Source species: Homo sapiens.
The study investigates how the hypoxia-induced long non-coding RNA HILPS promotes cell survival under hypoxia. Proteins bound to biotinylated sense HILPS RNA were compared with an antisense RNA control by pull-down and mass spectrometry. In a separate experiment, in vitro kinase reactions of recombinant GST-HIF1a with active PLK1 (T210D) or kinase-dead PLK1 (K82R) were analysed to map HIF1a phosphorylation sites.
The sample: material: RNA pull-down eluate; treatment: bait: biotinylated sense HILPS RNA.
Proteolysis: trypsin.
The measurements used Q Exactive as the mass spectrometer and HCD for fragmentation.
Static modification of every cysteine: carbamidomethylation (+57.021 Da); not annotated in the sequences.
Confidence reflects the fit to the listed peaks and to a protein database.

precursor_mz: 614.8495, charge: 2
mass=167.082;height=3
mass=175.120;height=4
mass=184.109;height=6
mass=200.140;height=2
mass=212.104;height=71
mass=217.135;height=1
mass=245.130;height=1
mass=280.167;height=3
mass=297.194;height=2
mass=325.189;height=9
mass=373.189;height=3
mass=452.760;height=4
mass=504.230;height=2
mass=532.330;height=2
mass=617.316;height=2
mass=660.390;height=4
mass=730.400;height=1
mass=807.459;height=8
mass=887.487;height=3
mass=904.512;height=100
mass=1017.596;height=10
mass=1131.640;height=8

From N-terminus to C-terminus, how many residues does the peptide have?
Residues: 10.

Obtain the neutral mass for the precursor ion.
M = (m/z − 1.00728) × 2 = 1227.684 Da.

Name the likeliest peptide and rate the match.
PNIPFQMLLR, probability 0.99

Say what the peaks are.
m/z 904.512: y7
m/z 212.104: b2
m/z 1017.596: y8
m/z 325.189: b3
m/z 807.459: y6
m/z 1131.640: y9
m/z 184.109: a2
m/z 452.760: y7++
m/z 660.390: y5
m/z 175.120: y1
m/z 887.487: y7-NH3
m/z 373.189: int(PFQ)
m/z 532.330: y4
m/z 297.194: a3
m/z 617.316: int(PFQML)
m/z 504.230: int(PFQM)
m/z 217.135: int(PF-CO)
m/z 730.400: int(PFQMLL)
m/z 245.130: int(PF)

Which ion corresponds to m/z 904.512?
The signal at m/z 904.512 corresponds to y7, namely the last 7 residues (PFQMLLR), charge 1+.

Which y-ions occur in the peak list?
y1, y4, y5, y6, y7, y8 and y9.

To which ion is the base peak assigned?
The identity of the m/z 904.512 peak is y7: the last 7 residues (PFQMLLR), charge 1+.

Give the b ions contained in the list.
b2 and b3.